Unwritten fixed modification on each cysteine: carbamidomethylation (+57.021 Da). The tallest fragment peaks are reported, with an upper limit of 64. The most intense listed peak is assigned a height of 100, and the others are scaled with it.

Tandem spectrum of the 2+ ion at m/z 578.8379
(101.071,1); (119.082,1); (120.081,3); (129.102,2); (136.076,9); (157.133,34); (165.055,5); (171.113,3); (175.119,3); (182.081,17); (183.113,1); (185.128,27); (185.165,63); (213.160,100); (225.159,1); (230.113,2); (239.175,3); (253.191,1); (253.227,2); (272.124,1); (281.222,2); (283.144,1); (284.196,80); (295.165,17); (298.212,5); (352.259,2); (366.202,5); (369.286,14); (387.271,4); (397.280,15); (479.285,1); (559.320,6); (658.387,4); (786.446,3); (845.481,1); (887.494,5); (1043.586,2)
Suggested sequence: IGVTQVGDVLR
Match confidence: 90%
Monoisotopic mass: 1155.6612 Da
Precursor mass error: +0.1 ppm
Share of listed intensity explained: 7%
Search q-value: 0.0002
Protein match: BMA-MLC-5 (bma-mlc-5, A0A0K0JK73)
Location: 30-40
Neutral mass: 1155.661 Da
Labelled peaks: 175.119 is y1 | 387.271 is y3 | 559.320 is y5 | 658.387 is y6 | 786.446 is y7 | 887.494 is y8 | 1043.586 is y10 | 171.113 is b2 | 101.071 is Q immonium

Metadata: organism=Brugia malayi. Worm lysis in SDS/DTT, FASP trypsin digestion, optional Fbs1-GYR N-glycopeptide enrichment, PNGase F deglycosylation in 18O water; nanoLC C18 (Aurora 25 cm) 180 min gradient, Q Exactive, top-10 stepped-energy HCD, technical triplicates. Conditions of this sample: material: microfilariae; time: microfilariae; treatment: PNGase F deglycosylation in 18O water; extract: total tryptic peptides (no enrichment). Digestion protease: trypsin. Instrument = Q Exactive; fragmentation = HCD.